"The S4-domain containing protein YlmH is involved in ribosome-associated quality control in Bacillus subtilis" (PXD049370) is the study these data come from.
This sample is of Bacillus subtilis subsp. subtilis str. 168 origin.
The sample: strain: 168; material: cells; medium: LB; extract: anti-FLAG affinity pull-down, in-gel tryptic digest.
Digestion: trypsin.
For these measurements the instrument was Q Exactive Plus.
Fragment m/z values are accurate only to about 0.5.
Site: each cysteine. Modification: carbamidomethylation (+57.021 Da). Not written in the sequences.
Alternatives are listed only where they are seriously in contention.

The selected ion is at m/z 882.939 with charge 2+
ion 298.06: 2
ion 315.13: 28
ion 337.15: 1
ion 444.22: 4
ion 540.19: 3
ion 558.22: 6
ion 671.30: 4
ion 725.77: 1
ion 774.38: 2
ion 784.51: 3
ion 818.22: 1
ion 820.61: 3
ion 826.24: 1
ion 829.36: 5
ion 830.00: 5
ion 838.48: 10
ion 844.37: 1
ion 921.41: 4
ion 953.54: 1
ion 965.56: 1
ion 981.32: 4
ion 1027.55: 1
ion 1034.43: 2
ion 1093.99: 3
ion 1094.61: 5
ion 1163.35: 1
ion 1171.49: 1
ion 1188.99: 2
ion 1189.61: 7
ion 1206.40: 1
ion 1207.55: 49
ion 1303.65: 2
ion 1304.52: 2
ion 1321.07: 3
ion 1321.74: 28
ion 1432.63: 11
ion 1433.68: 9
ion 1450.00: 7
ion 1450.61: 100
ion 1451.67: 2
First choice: ELTEEELHLLNEPQA
Certainty: 99%
Other possibilities: -
Elemental formula: C76H121N19O29 | Calculated mass: 1763.8578 Da | Bond coverage: 8 of 14 | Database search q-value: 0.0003 | Source protein: Uncharacterized RNA pseudouridine synthase YtzG (ytzG, O32068) | Protein positions: 225-239 | Protein's organism: Bacillus subtilis
Fragment annotation: 298.06 y3-17 | 315.13 y3 | 444.22 y4 | 540.19 y5-18 | 558.22 y5 | 671.30 y6 | 784.51 y7 | 838.48 b14^2 | 844.37 b7 | 921.41 y8 | 981.32 b8 | 1034.43 y9 | 1094.61 b9 | 1189.61 b10-18 | 1207.55 b10 | 1303.65 b11-18 | 1321.74 b11 | 1432.63 b12-18 | 1450.61 b12 | 1451.67 b12 isotope